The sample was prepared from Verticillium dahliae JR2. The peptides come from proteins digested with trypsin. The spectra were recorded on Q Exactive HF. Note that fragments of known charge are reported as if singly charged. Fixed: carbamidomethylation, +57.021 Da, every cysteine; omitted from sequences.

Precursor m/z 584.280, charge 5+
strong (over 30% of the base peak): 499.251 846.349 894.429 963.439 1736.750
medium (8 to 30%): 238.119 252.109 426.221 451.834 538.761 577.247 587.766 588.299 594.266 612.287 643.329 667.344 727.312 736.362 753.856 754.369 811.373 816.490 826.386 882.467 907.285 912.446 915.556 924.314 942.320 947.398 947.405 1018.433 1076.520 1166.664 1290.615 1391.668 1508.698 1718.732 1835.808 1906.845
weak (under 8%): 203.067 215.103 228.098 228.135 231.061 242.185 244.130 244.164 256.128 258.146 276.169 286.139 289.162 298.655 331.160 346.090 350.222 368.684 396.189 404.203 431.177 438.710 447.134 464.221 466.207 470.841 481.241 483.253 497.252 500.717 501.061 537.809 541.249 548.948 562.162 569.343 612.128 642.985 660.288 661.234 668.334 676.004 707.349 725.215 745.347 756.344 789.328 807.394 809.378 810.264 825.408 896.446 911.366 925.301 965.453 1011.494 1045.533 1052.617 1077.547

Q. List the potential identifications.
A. KDSPAPASASVAVDDDTDVIHVDADHNR (0.99)

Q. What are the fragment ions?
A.
1736.75	y15
963.44	y8
894.43	b10-H2O
499.25	b5
426.22	y3
727.31	y6
826.39	y7
1391.67	y12
912.45	b10
811.37	y14++
1718.73	y15-H2O
1906.85	y17
753.86	y13++
754.37	b8
1076.52	y9
238.12	int SPA-H2O
736.36	b8-H2O
612.29	y5
667.34	b7
594.27	y5-H2O
1508.70	b16-H2O
588.30	y10++
538.76	y9++
1290.62	y11
1835.81	y16
252.11	int HN
825.41	b9
289.16	y2
258.15	int ASV
404.20	b9-H2O++
231.06	int DD
368.68	b8-H2O++
256.13	int SPA
447.13	int DDDT
215.10	int VD
807.39	b9-H2O
298.66	b6++
203.07	int DS
286.14	int AVD
481.24	b5-H2O
431.18	int DTDV
541.25	y4
497.25	b11-H2O++
331.16	b3
745.35	y13-NH3++
346.09	int DDD
1011.49	b11
350.22	int VIH
244.13	b2